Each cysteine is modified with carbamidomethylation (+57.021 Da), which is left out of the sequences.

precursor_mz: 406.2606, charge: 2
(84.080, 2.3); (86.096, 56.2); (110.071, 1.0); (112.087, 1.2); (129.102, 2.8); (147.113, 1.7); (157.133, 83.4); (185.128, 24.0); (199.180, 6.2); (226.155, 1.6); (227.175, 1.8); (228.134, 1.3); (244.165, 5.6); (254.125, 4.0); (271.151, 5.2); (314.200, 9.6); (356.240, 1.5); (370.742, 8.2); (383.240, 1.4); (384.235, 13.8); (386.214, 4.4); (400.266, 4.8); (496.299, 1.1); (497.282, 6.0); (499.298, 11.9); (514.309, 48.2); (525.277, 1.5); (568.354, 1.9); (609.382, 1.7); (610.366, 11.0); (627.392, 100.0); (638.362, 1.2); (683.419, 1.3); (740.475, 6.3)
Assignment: ALLNRPK
Confidence: 0.99
Modified residues: none; Elemental formula: C36H66N12O9; Calculated mass: 810.5076 Da; Error: -1.1 ppm; Matched intensity: 93%; Bonds covered: 6 of 6; Neutral mass: 810.507 Da; Stretches of unproven order: none
Ions assigned: 147.113 [y1] | 244.165 [y2] | 400.266 [y3] | 514.309 [y4] | 627.392 [y5] | 314.200 [y5++] | 740.475 [y6] | 370.742 [y6++] | 185.128 [b2] | 568.354 [b5] | 129.102 [y1-H2O] | 226.155 [y2-H2O] | 383.240 [y3-NH3] | 496.299 [y4-H2O] | 497.282 [y4-NH3] | 610.366 [y5-NH3] | 157.133 [a2] | 199.180 [int LL-CO] | 227.175 [int LL] | 228.134 [int LN] | 271.151 [int NR] | 384.235 [int LNR] | 84.080 [immonium K-NH3] | 86.096 [immonium L/I] | 112.087 [immonium R-NH3]

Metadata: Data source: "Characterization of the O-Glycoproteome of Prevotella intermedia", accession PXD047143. The analysed material came from Prevotella intermedia ATCC 25611 = DSM 20706. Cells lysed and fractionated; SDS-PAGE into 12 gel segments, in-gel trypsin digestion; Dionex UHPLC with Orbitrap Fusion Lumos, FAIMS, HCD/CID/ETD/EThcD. Experimental condition: strain: ATCC 25611. Digestion was done with trypsin. MS/MS acquired on Orbitrap Fusion Lumos.